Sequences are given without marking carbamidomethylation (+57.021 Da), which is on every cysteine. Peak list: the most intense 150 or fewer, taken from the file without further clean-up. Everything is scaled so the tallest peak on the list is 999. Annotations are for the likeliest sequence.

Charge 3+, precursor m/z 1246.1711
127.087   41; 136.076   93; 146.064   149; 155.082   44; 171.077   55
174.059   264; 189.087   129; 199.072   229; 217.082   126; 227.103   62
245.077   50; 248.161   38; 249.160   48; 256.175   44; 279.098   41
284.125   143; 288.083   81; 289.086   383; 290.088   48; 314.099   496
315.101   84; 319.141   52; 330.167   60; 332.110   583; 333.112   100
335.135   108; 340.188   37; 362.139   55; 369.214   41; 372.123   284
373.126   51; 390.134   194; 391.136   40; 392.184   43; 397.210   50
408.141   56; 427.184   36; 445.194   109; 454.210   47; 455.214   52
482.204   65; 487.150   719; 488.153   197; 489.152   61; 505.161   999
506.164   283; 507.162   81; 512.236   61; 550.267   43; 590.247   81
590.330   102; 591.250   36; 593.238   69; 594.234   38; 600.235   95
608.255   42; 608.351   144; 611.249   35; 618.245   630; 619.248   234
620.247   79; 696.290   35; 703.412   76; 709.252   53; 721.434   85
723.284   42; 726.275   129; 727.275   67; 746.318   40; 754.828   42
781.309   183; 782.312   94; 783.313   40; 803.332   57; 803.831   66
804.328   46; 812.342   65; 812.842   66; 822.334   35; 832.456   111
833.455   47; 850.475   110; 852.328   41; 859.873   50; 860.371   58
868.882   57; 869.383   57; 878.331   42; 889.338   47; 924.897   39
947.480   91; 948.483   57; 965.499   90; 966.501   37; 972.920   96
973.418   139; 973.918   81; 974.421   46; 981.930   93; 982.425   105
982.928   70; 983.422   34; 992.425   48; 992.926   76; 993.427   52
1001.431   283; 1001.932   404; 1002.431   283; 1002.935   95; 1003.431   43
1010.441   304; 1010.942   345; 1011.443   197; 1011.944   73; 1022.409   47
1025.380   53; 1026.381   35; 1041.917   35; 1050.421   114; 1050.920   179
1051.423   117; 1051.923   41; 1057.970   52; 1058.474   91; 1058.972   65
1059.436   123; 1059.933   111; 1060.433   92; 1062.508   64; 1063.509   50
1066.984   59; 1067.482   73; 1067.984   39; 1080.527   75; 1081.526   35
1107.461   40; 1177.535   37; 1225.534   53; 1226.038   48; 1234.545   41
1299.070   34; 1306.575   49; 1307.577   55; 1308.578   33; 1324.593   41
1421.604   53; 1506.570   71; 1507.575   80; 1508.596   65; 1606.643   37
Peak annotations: {"256.175": "y2 +TK[Label:13C(6)15N(2)]", "608.351": "y5 +GR[Label:13C(6)15N(4)]E", "721.434": "y6 +L", "850.475": "y7 +E", "965.499": "y8 +D", "1080.527": "y9 +D", "1324.593": "y11 +ED", "1059.436": "y18²⁺", "174.059": "b1 +[Acetyl]-M", "289.086": "b2 +D", "390.134": "b3 +T", "505.161": "b4 +D", "618.245": "b5 +L", "781.309": "b6 +Y", "1025.380": "b8 +DE", "1506.570": "b12", "1307.577": "y11-NH3", "754.828": "y13-H3PO4²⁺", "812.342": "y14-H3PO4²⁺", "852.328": "y14-H2O²⁺", "868.882": "y15-H3PO4²⁺", "981.930": "y17-H3PO4²⁺", "1022.409": "y17-NH3²⁺", "1010.441": "y18-H3PO4²⁺", "1050.421": "y18-H2O²⁺", "1050.920": "y18-NH3²⁺", "1066.984": "y19-H3PO4²⁺", "1107.461": "y19-NH3²⁺", "372.123": "b3-H2O", "487.150": "b4-H2O", "600.235": "b5-H2O", "878.331": "b7-H2O", "146.064": "a1", "362.139": "a3", "590.247": "a5", "127.087": "internal-GP-CO", "155.082": "internal-GP", "189.087": "internal-DT-CO", "199.072": "internal-DT-H2O", "217.082": "internal-DT", "227.103": "internal-PE", "245.077": "internal-DE", "279.098": "internal-YD", "284.125": "internal-GPE", "314.099": "internal-DTD-H2O", "319.141": "internal-FGN", "330.167": "internal-TDL", "332.110": "internal-DTD", "335.135": "internal-GNY", "340.188": "internal-PEL", "392.184": "internal-DLY", "397.210": "internal-R[Label:13C(6)15N(4)]ET", "408.141": "internal-YDE", "445.194": "internal-DTDL", "455.214": "internal-PELD", "482.204": "internal-FGNY", "136.076": "Imm-Y", "290.088": "b2 13C", "315.101": "internal-DTD-H2O 13C", "333.112": "internal-DTD 13C", "373.126": "b3-H2O 13C", "391.136": "b3 13C", "488.153": "b4-H2O 13C", "489.152": "b4-H2O 13C2", "506.164": "b4 13C", "507.162": "b4 13C2", "591.250": "a5 13C", "619.248": "b5 13C", "620.247": "b5 13C2", "782.312": "b6 13C", "783.313": "b6 13C2", "812.842": "y14-H3PO4²⁺ 13C", "869.383": "y15-H3PO4²⁺ 13C", "966.501": "y8 13C", "982.425": "y17-H3PO4²⁺ 13C", "982.928": "y17-H3PO4²⁺ 13C2", "983.422": "y17-H3PO4²⁺ 13C3", "1010.942": "y18-H3PO4²⁺ 13C", "1011.443": "y18-H3PO4²⁺ 13C2", "1011.944": "y18-H3PO4²⁺ 13C3", "1026.381": "b8 13C", "1051.423": "y18-NH3²⁺ 13C", "1051.923": "y18-NH3²⁺ 13C2", "1059.933": "y18²⁺ 13C", "1060.433": "y18²⁺ 13C2", "1067.482": "y19-H3PO4²⁺ 13C", "1067.984": "y19-H3PO4²⁺ 13C2", "1081.526": "y9 13C", "1308.578": "y11-NH3 13C", "1507.575": "b12 13C", "1508.596": "b12 13C2"}
Putative peptide: [Acetyl]-MDTDLYDEFGNYIGPELDS[Phospho]DEDDDELGR[Label:13C(6)15N(4)]ETK[Label:13C(6)15N(2)] (almost certain)
Modified residues: acetylation on the N-terminus, phosphorylation on S19, a heavy SILAC label on R28 and a heavy SILAC label on K31
Molecular formula: C141[13C]12H225N30[15N]6O68PS
Theoretical neutral mass: 3735.4938 Da
Precursor mass error: -0.6 ppm
Matched intensity: 74%
Bonds covered: 16 of 30
Organism: Homo sapiens
Neutral mass: 3735.491 Da

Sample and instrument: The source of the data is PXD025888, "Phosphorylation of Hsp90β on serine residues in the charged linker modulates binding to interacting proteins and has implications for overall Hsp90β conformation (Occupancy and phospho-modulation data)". In terms of species, the sample is from Homo sapiens. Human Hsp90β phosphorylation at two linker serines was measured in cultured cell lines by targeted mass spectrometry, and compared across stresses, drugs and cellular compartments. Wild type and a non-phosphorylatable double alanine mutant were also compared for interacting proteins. Mass spectrometer: Orbitrap Fusion.